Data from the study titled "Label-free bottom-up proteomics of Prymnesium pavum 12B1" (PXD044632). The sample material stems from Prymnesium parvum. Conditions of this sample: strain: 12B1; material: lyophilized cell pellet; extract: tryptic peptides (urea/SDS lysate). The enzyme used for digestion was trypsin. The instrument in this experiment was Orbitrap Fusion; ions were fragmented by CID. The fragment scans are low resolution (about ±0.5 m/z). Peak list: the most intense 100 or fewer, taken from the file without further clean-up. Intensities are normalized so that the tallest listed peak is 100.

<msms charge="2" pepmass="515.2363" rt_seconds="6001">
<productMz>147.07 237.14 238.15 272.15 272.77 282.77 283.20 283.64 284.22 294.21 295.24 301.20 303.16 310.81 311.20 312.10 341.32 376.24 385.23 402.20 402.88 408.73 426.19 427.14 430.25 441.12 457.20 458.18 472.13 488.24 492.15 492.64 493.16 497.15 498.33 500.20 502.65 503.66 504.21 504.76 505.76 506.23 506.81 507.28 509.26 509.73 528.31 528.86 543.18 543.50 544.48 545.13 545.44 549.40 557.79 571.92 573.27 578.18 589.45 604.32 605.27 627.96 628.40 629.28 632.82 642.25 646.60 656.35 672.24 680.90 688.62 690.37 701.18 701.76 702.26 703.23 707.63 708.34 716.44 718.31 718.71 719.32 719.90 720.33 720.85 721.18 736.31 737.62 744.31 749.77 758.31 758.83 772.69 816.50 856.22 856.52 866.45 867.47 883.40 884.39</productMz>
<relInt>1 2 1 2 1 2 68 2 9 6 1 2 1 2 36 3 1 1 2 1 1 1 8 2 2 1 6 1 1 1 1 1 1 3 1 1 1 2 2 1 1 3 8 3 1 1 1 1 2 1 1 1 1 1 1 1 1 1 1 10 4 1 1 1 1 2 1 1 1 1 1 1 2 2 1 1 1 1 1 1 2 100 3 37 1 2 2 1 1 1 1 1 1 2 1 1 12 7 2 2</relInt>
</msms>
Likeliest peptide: YFDFYFK
Estimated confidence: near certain
Mods: none | Elemental formula: C55H64N8O12 | Monoisotopic mass: 1028.4644 Da | Matched intensity: 63% | Protein: Uncharacterized protein (AB1Y20_001583, A0AB34KC29) | Protein positions: 23-29 | Species: Prymnesium parvum | Measured neutral mass: 1028.458 Da | Residues the ladder does not order: none
Ion assignments:
ion	m/z
a2	283.20
y2	294.21
b2	311.20
b3	426.19
b3 iso1	427.14
y3	457.20
y3 iso1	458.18
prec-18^2	506.23
y4	604.32
y4 iso1	605.27
y5	719.32
y6	866.45
y6 iso1	867.47
b6	883.40